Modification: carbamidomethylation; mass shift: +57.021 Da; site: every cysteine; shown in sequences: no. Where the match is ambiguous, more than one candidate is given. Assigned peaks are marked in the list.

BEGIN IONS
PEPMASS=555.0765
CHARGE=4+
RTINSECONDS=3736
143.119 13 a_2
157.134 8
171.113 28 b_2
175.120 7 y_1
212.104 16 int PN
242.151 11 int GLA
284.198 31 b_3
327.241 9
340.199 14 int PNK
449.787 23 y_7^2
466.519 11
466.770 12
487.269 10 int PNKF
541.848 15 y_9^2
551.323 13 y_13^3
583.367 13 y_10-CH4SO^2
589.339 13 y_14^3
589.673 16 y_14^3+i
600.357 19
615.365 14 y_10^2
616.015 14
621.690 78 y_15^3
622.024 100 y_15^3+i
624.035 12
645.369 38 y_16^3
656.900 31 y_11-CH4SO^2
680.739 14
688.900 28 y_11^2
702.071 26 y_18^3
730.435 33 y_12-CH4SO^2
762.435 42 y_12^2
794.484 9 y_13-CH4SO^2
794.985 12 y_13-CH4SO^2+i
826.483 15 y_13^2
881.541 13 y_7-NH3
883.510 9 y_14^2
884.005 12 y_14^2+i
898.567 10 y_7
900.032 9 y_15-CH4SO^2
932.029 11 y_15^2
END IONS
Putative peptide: LGLAPNKFFM[Oxidation]AIPFIRPLR
Confidence: confident, 99%
Chemical formula: C107H169N27O22S; Calculated monoisotopic mass: 2216.2656 Da; Backbone bonds with an ion: 12 of 18; Protein match: m7GpppN-mRNA hydrolase (DCP2, Q8IU60); Residues whose order the peaks leave open: A11-I12, P13-L18

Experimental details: Species: Homo sapiens. Digestion was done with trypsin. Fragmentation method: HCD.